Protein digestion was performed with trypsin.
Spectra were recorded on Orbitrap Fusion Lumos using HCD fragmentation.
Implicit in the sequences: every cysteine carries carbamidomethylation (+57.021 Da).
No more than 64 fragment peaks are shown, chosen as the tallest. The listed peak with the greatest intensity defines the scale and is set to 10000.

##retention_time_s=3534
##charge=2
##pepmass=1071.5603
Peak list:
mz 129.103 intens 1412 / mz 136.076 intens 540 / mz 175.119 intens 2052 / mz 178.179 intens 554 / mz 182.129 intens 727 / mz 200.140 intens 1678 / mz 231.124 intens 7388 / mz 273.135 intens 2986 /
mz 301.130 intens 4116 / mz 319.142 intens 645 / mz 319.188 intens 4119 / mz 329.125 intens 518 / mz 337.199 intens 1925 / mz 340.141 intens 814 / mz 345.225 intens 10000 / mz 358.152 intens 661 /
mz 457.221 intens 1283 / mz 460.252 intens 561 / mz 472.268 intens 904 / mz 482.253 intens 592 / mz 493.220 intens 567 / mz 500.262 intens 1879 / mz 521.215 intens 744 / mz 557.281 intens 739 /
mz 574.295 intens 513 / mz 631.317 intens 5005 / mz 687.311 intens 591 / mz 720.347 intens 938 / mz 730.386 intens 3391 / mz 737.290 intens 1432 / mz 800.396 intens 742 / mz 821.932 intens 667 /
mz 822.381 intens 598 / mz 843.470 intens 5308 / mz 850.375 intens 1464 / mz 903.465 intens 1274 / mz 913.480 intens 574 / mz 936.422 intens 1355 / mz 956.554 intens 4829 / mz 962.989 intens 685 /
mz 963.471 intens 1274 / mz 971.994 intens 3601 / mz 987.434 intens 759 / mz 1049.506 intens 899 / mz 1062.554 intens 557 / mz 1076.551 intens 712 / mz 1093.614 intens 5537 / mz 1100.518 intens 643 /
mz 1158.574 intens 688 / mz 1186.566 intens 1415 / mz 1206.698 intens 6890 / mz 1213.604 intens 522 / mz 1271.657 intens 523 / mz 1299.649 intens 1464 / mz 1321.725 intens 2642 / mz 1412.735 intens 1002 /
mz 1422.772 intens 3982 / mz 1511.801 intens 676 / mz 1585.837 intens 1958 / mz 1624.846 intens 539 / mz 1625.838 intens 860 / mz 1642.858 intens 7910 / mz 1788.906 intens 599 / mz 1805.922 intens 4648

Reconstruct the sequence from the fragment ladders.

Precursor at m/z 1071.5603 and 2+, hence neutral mass 2141.106 Da.

y series | from C-terminus | start H2O + H+ (19.018):
y1 175.119: +156.101 = R
y3 345.225: +170.106 = a gap (could be A + V, or G + L/I, in either order)
y4 460.252: +115.027 = D
y5 574.295: +114.043 = N
y6 631.317: +57.022 = G
y7 730.386: +99.069 = V
y8 843.470: +113.084 = L/I
y9 956.554: +113.084 = L/I
y10 1093.614: +137.060 = H
y11 1206.698: +113.084 = L/I
y12 1321.725: +115.027 = D
y13 1422.772: +101.047 = T
y14 1585.837: +163.065 = Y
y15 1642.858: +57.021 = G
y16 1805.922: +163.064 = Y
From the final y ion to the whole peptide (MH+): 336.19 = a gap, left open

Start at 1.007 (a proton) and follow the b series from the N-terminus:
b2 200.140: +199.133 = a gap (could be A + K, in either order)
b3 337.199: +137.059 = H
b4 500.262: +163.063 = Y
b5 557.281: +57.019 = G
b6 720.347: +163.066 = Y
b8 936.422: +216.075 = a gap (could be D + T, or E + S, in either order)
b9 1049.506: +113.084 = L/I
b10 1186.566: +137.060 = H
b11 1299.649: +113.083 = L/I
b12 1412.735: +113.086 = L/I
b13 1511.801: +99.066 = V

Together the steps give <199.133>HYGYTDLHLLVGND<170.106>R, with each open stretch written as its mass. I and L are not distinguished.

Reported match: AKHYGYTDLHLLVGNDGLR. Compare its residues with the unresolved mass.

- AK: calculated 199.132, observed 199.133
- GL: calculated 170.106, observed 170.106
Total: 2141.102 Da calculated, 2141.106 Da from the precursor.

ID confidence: 99%
Peak identities: 136.076 imm(Y); 175.119 y1; 182.129 b2-H2O; 200.140 b2; 273.135 int. HY-CO; 301.130 int. HY; 319.188 b3-H2O; 337.199 b3; 345.225 y3; 358.152 int. HYG; 460.252 y4; 472.268 a4; 482.253 b4-H2O; 500.262 b4; 521.215 int. HYGY; 557.281 b5; 574.295 y5; 631.317 y6; 720.347 b6; 730.386 y7; 821.932 y15^2; 843.470 y8; 903.465 y16^2; 936.422 b8; 956.554 y9; 962.989 y17-H2O^2; 971.994 y17^2; 1049.506 b9; 1062.554 prec-H2O^2; 1093.614 y10; 1158.574 a10; 1186.566 b10; 1206.698 y11; 1271.657 a11; 1299.649 b11; 1321.725 y12; 1412.735 b12; 1422.772 y13; 1511.801 b13; 1585.837 y14; 1624.846 y15-H2O; 1625.838 y15-NH3; 1642.858 y15; 1788.906 y16-NH3; 1805.922 y16